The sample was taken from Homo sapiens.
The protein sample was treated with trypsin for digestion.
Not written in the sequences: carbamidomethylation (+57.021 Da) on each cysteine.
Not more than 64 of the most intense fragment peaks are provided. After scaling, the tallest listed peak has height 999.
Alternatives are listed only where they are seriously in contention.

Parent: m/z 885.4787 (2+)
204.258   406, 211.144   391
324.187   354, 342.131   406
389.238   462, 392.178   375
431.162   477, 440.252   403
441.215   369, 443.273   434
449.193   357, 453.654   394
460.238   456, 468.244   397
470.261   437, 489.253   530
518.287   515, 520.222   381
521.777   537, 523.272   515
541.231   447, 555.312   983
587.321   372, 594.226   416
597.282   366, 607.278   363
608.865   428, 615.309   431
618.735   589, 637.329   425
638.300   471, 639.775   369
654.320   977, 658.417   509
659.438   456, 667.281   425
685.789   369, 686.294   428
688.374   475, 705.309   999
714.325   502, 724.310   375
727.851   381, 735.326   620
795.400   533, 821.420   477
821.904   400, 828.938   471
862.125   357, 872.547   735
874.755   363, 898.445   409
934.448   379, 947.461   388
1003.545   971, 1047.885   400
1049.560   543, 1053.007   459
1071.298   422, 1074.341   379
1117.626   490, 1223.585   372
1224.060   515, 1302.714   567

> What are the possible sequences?
LPEQWLWSVLEEIK
Chance of being right: 99%

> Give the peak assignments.
211.144	b2
389.238	y3
440.252	a4
468.244	b4
518.287	y4
654.320	b5
828.938	y13++
1003.545	y8
1302.714	y10

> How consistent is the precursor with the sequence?
Calculated m/z 885.4773 implies an error of +1.6 ppm.

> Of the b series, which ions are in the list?
b2, b4 and b5.

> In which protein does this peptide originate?
tRNA (32-2'-O)-methyltransferase regulator THADA (THADA, Q6YHU6), residues 1134 to 1147.